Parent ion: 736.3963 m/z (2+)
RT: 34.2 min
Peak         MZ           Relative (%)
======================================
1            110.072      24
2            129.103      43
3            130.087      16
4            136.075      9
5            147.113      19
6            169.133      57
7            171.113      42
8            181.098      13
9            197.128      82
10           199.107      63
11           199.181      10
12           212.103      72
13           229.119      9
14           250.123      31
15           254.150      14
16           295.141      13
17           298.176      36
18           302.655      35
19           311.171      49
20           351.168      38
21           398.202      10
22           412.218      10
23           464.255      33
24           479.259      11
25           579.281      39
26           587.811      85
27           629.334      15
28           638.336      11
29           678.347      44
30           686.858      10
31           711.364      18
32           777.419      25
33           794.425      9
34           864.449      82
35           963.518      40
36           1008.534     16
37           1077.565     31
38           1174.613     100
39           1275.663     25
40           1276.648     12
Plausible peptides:
- VPTPNVSVVDLTCK [very strong]
Modified residues: none | Molecular formula: C64H110N16O21S | Calculated monoisotopic mass: 1470.7752 Da | Explained intensity: 88% | Bond coverage: 13 of 13 | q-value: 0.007 | Observed mass: 1470.778 Da | Order taken from the database: none
Fragment ions: 129.103: y1-H2O, 130.087: y1-NH3, 147.113: y1, 169.133: a2, 171.113: internal-PT-CO, 181.098: internal-PT-H2O, 197.128: b2, 199.107: internal-PT, 212.103: internal-PN, 229.119: internal-DL, 250.123: y2, 298.176: b3, 311.171: internal-PNV, 351.168: y3, 398.202: internal-PNVS, 412.218: internal-TPNV, 464.255: y4, 579.281: y5, 587.811: y11 2+, 629.334: y12-H2O 2+, 638.336: y12 2+, 678.347: y6, 686.858: y13 2+, 777.419: y7, 864.449: y8, 963.518: y9, 1008.534: b10, 1077.565: y10, 1174.613: y11, 1275.663: y12

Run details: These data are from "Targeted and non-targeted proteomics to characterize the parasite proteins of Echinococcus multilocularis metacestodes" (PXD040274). This sample is of Echinococcus multilocularis origin. Sample conditions: material: metacestode vesicle tissue; method: nanoLC C18, Q Exactive, data-dependent label-free. Digestion protease: trypsin. For these spectra the fragmentation method was HCD.